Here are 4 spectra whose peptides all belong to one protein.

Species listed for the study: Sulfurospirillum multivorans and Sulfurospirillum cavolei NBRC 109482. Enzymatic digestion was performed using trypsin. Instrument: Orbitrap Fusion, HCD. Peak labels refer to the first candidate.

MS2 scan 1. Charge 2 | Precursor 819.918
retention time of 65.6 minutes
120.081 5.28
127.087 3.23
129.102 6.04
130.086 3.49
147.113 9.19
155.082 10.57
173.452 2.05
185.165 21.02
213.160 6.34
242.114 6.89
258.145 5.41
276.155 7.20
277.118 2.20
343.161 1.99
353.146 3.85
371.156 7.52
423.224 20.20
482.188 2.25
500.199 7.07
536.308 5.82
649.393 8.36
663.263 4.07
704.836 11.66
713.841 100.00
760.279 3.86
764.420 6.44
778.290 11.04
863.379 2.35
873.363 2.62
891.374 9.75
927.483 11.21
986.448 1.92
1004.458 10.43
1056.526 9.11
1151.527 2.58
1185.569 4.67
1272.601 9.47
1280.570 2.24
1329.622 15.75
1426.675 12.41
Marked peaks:
120.08: imm(F)
127.09: int. PG-CO
129.10: y1-H2O
130.09: y1-NH3
147.11: y1
155.08: int. PG
185.17: a2
213.16: b2
242.11: int. PGS
258.15: y2-H2O
276.16: y2
277.12: int. FE
371.16: int. PGSE
423.22: y3
500.20: int. PGSEE
536.31: y4
649.39: y5
663.26: int. PGSEEY
704.84: y12-H2O++
713.84: y12++
764.42: y6
927.48: y7
1056.53: y8
1185.57: y9
1272.60: y10
1329.62: y11
1426.68: y12
Suggested sequence: LVPGSEEYDLIFEK (0.99)

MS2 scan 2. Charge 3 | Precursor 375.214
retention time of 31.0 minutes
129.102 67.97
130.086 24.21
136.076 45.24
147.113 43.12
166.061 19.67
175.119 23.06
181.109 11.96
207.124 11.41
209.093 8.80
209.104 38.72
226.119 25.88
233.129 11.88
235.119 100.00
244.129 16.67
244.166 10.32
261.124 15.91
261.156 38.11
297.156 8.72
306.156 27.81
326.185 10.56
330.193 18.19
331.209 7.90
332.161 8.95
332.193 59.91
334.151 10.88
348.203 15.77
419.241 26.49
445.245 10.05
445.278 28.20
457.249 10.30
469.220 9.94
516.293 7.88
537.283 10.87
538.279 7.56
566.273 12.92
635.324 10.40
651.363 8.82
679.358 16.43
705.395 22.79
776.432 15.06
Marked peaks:
129.10: y1-H2O
130.09: y1-NH3
136.08: imm(Y)
147.11: y1
181.11: int. HA-CO
207.12: int. PH-CO
209.10: int. HA
233.13: int. PY-CO
235.12: int. PH
244.13: y2-NH3
261.12: int. PY
261.16: y2
306.16: int. PHA
330.19: b3-H2O
332.16: int. APY
332.19: y3
348.20: b3
419.24: b4
445.25: int. APYI
445.28: y4
457.25: y8++
469.22: int. HAPY
516.29: b5
566.27: int. PHAPY
651.36: a6
679.36: b6
705.40: y6
776.43: y7
Suggested sequence: LPHAPYIANK (0.99)

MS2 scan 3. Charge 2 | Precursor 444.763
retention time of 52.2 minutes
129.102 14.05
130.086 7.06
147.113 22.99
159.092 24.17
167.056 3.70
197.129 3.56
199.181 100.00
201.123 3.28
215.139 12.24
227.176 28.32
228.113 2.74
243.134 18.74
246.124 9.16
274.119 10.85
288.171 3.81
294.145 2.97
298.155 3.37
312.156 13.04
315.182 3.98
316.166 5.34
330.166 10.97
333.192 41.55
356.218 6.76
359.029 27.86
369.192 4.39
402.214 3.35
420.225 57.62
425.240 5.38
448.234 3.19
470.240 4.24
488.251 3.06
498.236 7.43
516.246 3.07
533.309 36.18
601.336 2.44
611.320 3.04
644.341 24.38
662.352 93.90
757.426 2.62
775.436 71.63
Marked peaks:
129.10: y1-H2O
130.09: y1-NH3
147.11: y1
159.09: imm(W)
199.18: a2
201.12: int. IS
215.14: int. LE-CO
227.18: b2
243.13: int. LE
246.12: int. SW-CO
274.12: int. SW
312.16: int. EIS-H2O
315.18: y2-H2O
316.17: y2-NH3
330.17: int. EIS
333.19: y2
356.22: b3
402.21: y3-H2O
420.23: y3
516.25: int. EISW
533.31: y4
644.34: y5-H2O
662.35: y5
757.43: y6-H2O
775.44: y6
Suggested sequence: ILEISWK (0.99)

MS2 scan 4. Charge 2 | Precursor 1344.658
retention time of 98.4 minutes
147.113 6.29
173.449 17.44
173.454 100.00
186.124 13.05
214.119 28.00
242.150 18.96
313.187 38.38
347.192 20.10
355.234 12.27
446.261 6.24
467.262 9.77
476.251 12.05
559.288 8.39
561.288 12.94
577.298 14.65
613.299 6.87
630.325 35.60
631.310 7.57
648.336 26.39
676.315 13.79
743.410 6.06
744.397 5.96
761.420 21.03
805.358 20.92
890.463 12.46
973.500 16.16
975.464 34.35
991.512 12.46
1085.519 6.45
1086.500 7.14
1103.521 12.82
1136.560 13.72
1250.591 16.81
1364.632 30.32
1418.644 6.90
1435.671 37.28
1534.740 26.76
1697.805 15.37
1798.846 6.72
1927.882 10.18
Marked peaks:
147.11: y1
186.12: a2
214.12: b2
313.19: b3
347.19: y3
446.26: y4
476.25: b4
559.29: b5-H2O
561.29: y5
577.30: b5
630.33: b6-H2O
631.31: b6-NH3
648.34: b6
676.32: y6
743.41: b7-H2O
744.40: b7-NH3
761.42: b7
805.36: y7
890.46: b8
973.50: b9-H2O
975.46: y9
991.51: b9
1085.52: y10-H2O
1086.50: y10-NH3
1103.52: y10
1136.56: b10-H2O
1250.59: y11
1364.63: y12
1418.64: y13-NH3
1435.67: y13
1534.74: y14
1697.81: y15
1798.85: y16
1927.88: y17
Suggested sequence: NVVYTAIETYVANFQGIEDDVAEK (0.99)

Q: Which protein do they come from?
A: DUF507 domain-containing protein (SMUL_2660, A0AA86AQK5, Sulfurospirillum multivorans).

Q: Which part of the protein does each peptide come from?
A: LPHAPYIANK (5-14), ILEISWK (106-112), NVVYTAIETYVANFQGIEDDVAEK (127-150), LVPGSEEYDLIFEK (158-171).

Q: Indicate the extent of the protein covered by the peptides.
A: Sequence coverage is 30% (55 of 184 residues).